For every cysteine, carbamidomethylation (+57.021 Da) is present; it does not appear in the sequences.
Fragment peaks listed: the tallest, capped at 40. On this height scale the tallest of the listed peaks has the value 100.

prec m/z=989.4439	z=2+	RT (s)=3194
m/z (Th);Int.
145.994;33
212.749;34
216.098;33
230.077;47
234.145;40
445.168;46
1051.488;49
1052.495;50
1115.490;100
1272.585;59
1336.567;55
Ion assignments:
- 234.145: y2 +SK
- 1115.490: y9
- 216.098: b2 +TN
- 445.168: b4 +DN
- 1051.488: y9-CH4SO
- 230.077: int. ND
- 1052.495: y9-CH4SO isotope
Matches:
* TNDNVVGYPM[+15.9949]M[+15.9949]PVYMSK (tentative)
* TNDNVVGYPMM[+15.9949]PVYM[+15.9949]SK (speculative)
* TNDNVVGYPM[+15.9949]MPVYM[+15.9949]SK (speculative)
Positional isomers that this scan does not fully resolve.
Precursor neutral mass: 1976.873 Da

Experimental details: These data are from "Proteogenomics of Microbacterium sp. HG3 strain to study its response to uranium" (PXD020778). The biological source of the sample is Microbacterium sp. Peptides were generated by digestion with trypsin. The peptides were measured on Q Exactive HF.